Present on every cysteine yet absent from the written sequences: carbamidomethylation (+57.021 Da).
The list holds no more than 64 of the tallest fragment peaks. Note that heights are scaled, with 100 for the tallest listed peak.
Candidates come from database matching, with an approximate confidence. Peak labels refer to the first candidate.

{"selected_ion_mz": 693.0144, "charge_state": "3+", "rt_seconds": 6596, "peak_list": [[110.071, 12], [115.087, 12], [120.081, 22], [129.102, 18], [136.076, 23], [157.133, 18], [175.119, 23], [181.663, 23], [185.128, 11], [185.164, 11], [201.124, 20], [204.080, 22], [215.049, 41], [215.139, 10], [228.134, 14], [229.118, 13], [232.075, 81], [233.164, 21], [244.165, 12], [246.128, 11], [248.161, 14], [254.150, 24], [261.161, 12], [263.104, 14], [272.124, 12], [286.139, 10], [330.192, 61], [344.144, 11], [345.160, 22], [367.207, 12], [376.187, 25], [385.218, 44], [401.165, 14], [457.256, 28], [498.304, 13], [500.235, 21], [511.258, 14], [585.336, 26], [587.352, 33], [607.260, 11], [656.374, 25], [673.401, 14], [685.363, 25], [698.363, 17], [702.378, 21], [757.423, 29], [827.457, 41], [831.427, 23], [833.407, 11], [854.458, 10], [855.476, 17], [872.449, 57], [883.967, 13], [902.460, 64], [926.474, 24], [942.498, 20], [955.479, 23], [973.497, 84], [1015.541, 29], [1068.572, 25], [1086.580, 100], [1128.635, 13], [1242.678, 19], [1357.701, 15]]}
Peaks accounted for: y2 +TK = 248.161, y3 +H = 385.218, y4 +L = 498.304, y5 +S = 585.336, y6 +A = 656.374, y7 +T = 757.423, y8 +D = 872.449, y9 +T = 973.497, y10 +L = 1086.580, y12 +GV = 1242.678, y13 +D = 1357.701, b2 +AC = 232.075, b3 +L = 345.160, b5 +FD = 607.260, y1-H2O = 129.102, y3-H2O = 367.207, y9-H2O = 955.479, y10-H2O = 1068.572, a2 = 204.080, int. SL = 201.124, int. LT = 215.139, int. DL = 229.118, int. LF-CO = 233.164, int. LF = 261.161, int. FD = 263.104, int. DGV = 272.124, int. LDG = 286.139, int. DLD = 344.144, int. LFD = 376.187, int. DLDG = 401.165, imm H = 110.071, imm F = 120.081
Best match: ACLFDLDGVLTDTASLHTK (almost certain)
Intensity explained: 54%
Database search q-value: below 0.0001
Protein: Beta-phosphoglucomutase (Rv3400, P9WKZ7)
Position in protein: 25-43
Likely also present: ALQPGGLADQLLAEDGLIER (3+), giving y1 = 175.119, b2 = 185.128, y5 = 587.352, y6 = 702.378, y7 = 831.427, y8 = 902.460, y9 = 1015.541, y10 = 1128.635

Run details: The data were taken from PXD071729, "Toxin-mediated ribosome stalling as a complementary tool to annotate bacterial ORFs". organism=Mycobacterium tuberculosis H37Rv. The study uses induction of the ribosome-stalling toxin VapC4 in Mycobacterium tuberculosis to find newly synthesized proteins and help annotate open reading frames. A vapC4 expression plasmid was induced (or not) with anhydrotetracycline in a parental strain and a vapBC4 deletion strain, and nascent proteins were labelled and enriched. The protease here was trypsin. Note that the instrument was Orbitrap Eclipse.